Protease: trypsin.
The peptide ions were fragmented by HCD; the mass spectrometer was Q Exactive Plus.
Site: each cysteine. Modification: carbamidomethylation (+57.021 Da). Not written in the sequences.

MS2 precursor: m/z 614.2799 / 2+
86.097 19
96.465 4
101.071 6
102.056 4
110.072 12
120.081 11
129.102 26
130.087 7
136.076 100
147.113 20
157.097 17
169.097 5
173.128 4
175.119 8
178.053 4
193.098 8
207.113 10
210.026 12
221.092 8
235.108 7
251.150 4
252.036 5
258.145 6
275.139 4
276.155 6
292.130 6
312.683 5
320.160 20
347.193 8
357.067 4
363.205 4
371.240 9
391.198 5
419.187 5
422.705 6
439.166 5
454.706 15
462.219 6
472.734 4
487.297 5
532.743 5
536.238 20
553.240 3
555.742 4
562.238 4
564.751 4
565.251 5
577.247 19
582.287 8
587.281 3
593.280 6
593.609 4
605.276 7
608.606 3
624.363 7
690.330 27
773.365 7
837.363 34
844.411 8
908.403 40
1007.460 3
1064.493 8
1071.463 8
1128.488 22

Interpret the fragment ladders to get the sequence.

The uncharged mass of the precursor at m/z 614.2799 (2+) is 1226.545 Da.

Beginning at water plus a proton (19.018), read the y ions from the C-terminus:
y1 147.113: +128.095 = K
y2 276.155: +129.042 = E
y3 347.193: +71.038 = A
y4 462.219: +115.026 = D
y5 577.247: +115.028 = D
y6 690.330: +113.083 = L/I
y7 837.363: +147.033 = M(+15.99)
y8 908.403: +71.040 = A
y9 1071.463: +163.060 = Y
y10 1128.488: +57.025 = G
What is left from the last y ion to MH+: 99.06 = V

b ladder, read from the N-terminal end, beginning with a proton (1.007):
b? 157.097: +156.090 = a gap consistent with R, or G + V
b? 320.160: +163.063 = Y
b? 391.198: +71.038 = A

The sequence assigned to this spectrum is VGYAM(+15.99)IDDAEK, and its computed mass is 1226.549 Da. The mass differences alone cannot distinguish L from I.

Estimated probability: 0.99
Peaks accounted for:
y1+: 147.113
y2+: 276.155
y3+: 347.193
y4+: 462.219
y5+: 577.247
y6+: 690.330
y7+: 837.363
y7++: 419.187
y8+: 908.403
y8++: 454.706
y9+: 1071.463
y9++: 536.238
y10+: 1128.488
y10++: 564.751
b2+: 157.097
b3+: 320.160
b4+: 391.198
y1-NH3+: 130.087
y2-H2O+: 258.145
y7-CH4SO+: 773.365
y8-CH4SO++: 422.705
y10-CH4SO+: 1064.493
y10-H2O++: 555.742
a2+: 129.102
a4+: 363.205
parent-CH4SO++: 582.287
parent-H2O++: 605.276
GY-CO internal: 193.098
YA-CO internal: 207.113
GY internal: 221.092
YA internal: 235.108
GYA internal: 292.130
GYAM(+15.99) internal: 439.166
imm L/I: 86.097
imm E: 102.056
imm Y: 136.076
y10++ isotope: 565.251